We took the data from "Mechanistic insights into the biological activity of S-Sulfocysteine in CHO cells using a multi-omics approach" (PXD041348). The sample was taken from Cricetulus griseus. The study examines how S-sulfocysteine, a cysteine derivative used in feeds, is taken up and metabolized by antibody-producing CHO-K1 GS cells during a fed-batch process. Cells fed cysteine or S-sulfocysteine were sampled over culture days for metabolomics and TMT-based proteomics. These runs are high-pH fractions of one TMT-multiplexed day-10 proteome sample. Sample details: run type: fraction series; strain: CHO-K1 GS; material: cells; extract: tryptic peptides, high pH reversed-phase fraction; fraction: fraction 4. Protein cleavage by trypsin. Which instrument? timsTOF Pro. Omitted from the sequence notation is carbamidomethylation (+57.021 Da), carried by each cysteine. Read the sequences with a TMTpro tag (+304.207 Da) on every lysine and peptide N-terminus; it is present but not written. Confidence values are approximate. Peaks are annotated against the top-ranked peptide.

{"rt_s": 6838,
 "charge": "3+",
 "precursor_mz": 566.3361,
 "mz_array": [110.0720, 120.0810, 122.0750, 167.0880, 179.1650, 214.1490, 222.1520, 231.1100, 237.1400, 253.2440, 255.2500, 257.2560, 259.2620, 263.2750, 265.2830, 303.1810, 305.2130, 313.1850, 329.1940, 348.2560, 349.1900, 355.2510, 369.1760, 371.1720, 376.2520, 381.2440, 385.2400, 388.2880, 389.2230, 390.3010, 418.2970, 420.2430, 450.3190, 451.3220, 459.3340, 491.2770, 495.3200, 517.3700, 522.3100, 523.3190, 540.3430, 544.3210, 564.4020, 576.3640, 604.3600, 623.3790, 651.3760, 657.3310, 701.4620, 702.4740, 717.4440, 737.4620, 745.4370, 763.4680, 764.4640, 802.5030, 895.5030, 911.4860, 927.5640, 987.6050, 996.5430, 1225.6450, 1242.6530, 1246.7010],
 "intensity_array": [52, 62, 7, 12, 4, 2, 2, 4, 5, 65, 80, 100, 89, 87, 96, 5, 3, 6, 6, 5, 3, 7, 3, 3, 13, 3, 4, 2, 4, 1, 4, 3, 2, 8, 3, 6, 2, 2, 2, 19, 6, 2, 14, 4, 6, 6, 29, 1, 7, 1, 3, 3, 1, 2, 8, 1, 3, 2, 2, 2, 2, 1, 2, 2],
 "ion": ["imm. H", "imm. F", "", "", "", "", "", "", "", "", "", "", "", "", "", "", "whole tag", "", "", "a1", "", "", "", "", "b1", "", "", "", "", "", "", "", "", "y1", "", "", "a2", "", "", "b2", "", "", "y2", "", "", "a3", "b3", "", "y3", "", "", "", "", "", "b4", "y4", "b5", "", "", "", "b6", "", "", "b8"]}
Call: AFQIMTHLK (99%)
Precursor error: -7.4 ppm | Share of listed intensity explained: 26% | Bond coverage: 8 of 8 | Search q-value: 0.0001 | From protein: IKBKB interacting protein (Ikbip, A0A8C2QIP6) | Protein positions: 109-117 | Order not fixed by the main ion series: none